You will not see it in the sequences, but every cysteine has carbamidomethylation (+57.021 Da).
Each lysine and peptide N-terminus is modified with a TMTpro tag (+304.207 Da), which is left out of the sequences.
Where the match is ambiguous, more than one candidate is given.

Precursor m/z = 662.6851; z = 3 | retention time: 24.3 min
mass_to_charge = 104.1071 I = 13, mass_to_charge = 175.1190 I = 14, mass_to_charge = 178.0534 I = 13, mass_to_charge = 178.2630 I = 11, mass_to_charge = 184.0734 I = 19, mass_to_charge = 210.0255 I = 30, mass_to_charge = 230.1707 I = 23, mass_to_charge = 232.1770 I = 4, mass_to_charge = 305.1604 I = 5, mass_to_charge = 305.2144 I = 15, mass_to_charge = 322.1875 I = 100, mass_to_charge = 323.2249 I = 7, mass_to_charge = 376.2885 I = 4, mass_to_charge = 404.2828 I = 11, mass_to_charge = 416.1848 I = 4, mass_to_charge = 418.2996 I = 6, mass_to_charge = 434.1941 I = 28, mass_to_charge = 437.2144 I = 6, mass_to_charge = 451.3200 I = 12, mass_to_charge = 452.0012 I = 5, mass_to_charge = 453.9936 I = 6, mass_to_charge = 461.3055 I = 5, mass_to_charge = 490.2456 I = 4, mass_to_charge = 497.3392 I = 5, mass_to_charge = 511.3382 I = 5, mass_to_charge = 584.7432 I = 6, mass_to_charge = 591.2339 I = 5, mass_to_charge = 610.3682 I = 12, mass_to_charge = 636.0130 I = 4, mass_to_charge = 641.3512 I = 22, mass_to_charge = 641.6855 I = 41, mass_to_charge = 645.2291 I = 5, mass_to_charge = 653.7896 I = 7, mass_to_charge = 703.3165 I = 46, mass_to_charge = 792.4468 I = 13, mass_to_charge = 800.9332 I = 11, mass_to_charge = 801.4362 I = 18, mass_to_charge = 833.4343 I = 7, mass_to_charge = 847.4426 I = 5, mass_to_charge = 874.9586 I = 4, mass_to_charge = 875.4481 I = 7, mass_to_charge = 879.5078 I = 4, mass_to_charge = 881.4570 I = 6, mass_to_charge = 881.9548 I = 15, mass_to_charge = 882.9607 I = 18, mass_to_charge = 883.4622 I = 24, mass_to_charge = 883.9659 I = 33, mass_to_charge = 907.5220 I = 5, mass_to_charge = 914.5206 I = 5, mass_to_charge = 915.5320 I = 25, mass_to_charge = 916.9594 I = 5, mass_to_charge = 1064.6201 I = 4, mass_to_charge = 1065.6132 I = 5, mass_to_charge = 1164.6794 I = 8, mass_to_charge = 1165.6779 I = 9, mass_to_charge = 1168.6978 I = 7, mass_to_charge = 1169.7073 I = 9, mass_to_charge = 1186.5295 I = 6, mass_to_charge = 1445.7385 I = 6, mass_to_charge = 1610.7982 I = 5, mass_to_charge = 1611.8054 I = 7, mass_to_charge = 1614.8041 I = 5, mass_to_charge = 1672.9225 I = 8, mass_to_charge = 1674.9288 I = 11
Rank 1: KNGLM(+15.99)DHEDFR [0.99]
Cleavages seen: 6 of 10 | Protein: Alpha-actinin-2 (Actn2, Q9JI91) | Residues: 769-779 | Protein's organism: Mus musculus | Precursor neutral mass: 1985.033 Da | Order not fixed by the main ion series: K1-L4, H7-E8
Peaks accounted for:
mass_to_charge = 104.1071 I = 13 label = n/a, mass_to_charge = 175.1190 I = 14 label = y1, mass_to_charge = 178.0534 I = 13 label = n/a, mass_to_charge = 178.2630 I = 11 label = n/a, mass_to_charge = 184.0734 I = 19 label = n/a, mass_to_charge = 210.0255 I = 30 label = n/a, mass_to_charge = 230.1707 I = 23 label = n/a, mass_to_charge = 232.1770 I = 4 label = n/a, mass_to_charge = 305.1604 I = 5 label = y2-NH3, mass_to_charge = 305.2144 I = 15 label = whole tag, mass_to_charge = 322.1875 I = 100 label = y2, mass_to_charge = 323.2249 I = 7 label = n/a, mass_to_charge = 376.2885 I = 4 label = n/a, mass_to_charge = 404.2828 I = 11 label = n/a, mass_to_charge = 416.1848 I = 4 label = n/a, mass_to_charge = 418.2996 I = 6 label = n/a, mass_to_charge = 434.1941 I = 28 label = n/a, mass_to_charge = 437.2144 I = 6 label = y3, mass_to_charge = 451.3200 I = 12 label = n/a, mass_to_charge = 452.0012 I = 5 label = n/a, mass_to_charge = 453.9936 I = 6 label = n/a, mass_to_charge = 461.3055 I = 5 label = n/a, mass_to_charge = 490.2456 I = 4 label = n/a, mass_to_charge = 497.3392 I = 5 label = n/a, mass_to_charge = 511.3382 I = 5 label = b4++, mass_to_charge = 584.7432 I = 6 label = n/a, mass_to_charge = 591.2339 I = 5 label = n/a, mass_to_charge = 610.3682 I = 12 label = n/a, mass_to_charge = 636.0130 I = 4 label = n/a, mass_to_charge = 641.3512 I = 22 label = precursor-CH4SO+++, mass_to_charge = 641.6855 I = 41 label = precursor-CH4SO+++ 13C, mass_to_charge = 645.2291 I = 5 label = n/a, mass_to_charge = 653.7896 I = 7 label = n/a, mass_to_charge = 703.3165 I = 46 label = y5, mass_to_charge = 792.4468 I = 13 label = n/a, mass_to_charge = 800.9332 I = 11 label = n/a, mass_to_charge = 801.4362 I = 18 label = n/a, mass_to_charge = 833.4343 I = 7 label = n/a, mass_to_charge = 847.4426 I = 5 label = n/a, mass_to_charge = 874.9586 I = 4 label = n/a, mass_to_charge = 875.4481 I = 7 label = n/a, mass_to_charge = 879.5078 I = 4 label = n/a, mass_to_charge = 881.4570 I = 6 label = n/a, mass_to_charge = 881.9548 I = 15 label = n/a, mass_to_charge = 882.9607 I = 18 label = n/a, mass_to_charge = 883.4622 I = 24 label = n/a, mass_to_charge = 883.9659 I = 33 label = n/a, mass_to_charge = 907.5220 I = 5 label = n/a, mass_to_charge = 914.5206 I = 5 label = n/a, mass_to_charge = 915.5320 I = 25 label = n/a, mass_to_charge = 916.9594 I = 5 label = n/a, mass_to_charge = 1064.6201 I = 4 label = n/a, mass_to_charge = 1065.6132 I = 5 label = n/a, mass_to_charge = 1164.6794 I = 8 label = n/a, mass_to_charge = 1165.6779 I = 9 label = n/a, mass_to_charge = 1168.6978 I = 7 label = b5, mass_to_charge = 1169.7073 I = 9 label = b5 13C, mass_to_charge = 1186.5295 I = 6 label = n/a, mass_to_charge = 1445.7385 I = 6 label = n/a, mass_to_charge = 1610.7982 I = 5 label = n/a, mass_to_charge = 1611.8054 I = 7 label = n/a, mass_to_charge = 1614.8041 I = 5 label = n/a, mass_to_charge = 1672.9225 I = 8 label = n/a, mass_to_charge = 1674.9288 I = 11 label = n/a

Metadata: The sample was prepared from Mus musculus. Sample details: material: heart. The protease used was trypsin. Mass spectrometer Orbitrap Fusion Lumos, fragmentation HCD.